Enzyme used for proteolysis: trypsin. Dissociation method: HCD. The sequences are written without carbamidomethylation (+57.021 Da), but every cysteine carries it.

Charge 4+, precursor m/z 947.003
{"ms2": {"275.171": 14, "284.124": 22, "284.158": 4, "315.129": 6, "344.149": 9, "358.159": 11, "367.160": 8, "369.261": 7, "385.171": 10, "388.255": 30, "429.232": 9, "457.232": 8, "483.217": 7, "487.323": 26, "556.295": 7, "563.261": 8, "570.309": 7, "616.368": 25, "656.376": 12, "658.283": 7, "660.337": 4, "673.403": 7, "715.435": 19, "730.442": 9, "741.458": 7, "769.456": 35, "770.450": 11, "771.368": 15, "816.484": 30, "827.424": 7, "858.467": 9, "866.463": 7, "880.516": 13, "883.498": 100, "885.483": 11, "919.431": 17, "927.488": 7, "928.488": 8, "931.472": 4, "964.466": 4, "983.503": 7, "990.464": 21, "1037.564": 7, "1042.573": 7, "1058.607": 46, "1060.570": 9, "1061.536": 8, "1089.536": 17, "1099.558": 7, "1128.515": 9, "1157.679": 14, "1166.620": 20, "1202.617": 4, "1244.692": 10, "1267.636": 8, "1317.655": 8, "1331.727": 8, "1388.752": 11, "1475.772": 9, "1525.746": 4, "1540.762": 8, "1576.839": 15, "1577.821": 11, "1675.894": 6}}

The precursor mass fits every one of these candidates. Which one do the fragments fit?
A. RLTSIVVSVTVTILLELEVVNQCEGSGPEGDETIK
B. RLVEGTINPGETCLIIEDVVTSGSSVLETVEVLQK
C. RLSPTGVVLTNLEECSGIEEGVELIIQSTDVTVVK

The answer is B, RLVEGTINPGETCLIIEDVVTSGSSVLETVEVLQK. Per candidate, the matched b and y ions number 0 for A, 22 for B and 1 for C.

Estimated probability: 99%
Assignments: {"275.171": "y2", "284.124": "internal-PGE", "358.159": "internal-IED", "369.261": "b3", "385.171": "internal-PGET", "388.255": "y3", "429.232": "internal-SVLE", "457.232": "internal-IEDV", "487.323": "y4", "616.368": "y5", "656.376": "b6", "658.283": "internal-PGETCL", "715.435": "y6", "741.458": "a7", "769.456": "b7", "816.484": "y7", "827.424": "b15++", "866.463": "b8-NH3", "883.498": "b8", "928.488": "y8-NH3", "1037.564": "b10", "1058.607": "y9", "1157.679": "y10", "1166.620": "b11", "1244.692": "y11", "1331.727": "y12", "1388.752": "y13", "1475.772": "y14", "1540.762": "b14", "1576.839": "y15", "1675.894": "y16"}